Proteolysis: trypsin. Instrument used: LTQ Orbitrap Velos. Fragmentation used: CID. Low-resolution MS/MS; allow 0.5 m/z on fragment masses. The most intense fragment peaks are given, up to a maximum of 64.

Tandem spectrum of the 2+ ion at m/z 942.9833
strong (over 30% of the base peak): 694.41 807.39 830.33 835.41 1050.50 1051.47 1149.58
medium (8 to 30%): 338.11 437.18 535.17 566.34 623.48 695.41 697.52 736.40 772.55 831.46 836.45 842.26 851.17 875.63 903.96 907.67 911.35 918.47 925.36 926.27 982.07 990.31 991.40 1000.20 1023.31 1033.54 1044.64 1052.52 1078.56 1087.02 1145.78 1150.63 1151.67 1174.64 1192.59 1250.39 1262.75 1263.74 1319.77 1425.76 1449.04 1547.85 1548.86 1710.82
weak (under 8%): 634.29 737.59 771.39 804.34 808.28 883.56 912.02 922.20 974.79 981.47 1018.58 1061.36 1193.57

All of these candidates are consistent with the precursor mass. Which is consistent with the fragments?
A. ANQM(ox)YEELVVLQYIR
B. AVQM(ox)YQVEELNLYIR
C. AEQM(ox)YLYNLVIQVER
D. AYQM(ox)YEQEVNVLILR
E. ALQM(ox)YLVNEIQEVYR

Result: E, ALQM(ox)YLVNEIQEVYR. Matched b and y ions by option: 4 for A, 4 for B, 3 for C, 2 for D and 19 for E.

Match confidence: 0.99
Peak annotations: 338.11 y2 | 437.18 y3 | 566.34 y4 | 694.41 y5 | 695.41 y5 isotope | 736.40 b6 | 737.59 b6 isotope | 807.39 y6 | 808.28 y6 isotope | 835.41 b7 | 836.45 b7 isotope | 851.17 y13++ | 907.67 y14++ | 918.47 y7-H2O | 1033.54 y8-NH3 | 1050.50 y8 | 1051.47 y8 isotope | 1078.56 b9 | 1149.58 y9 | 1150.63 y9 isotope | 1174.64 b10-NH3 | 1262.75 y10 | 1263.74 y10 isotope | 1319.77 b11 | 1425.76 y11 | 1547.85 b13 | 1548.86 b13 isotope | 1710.82 b14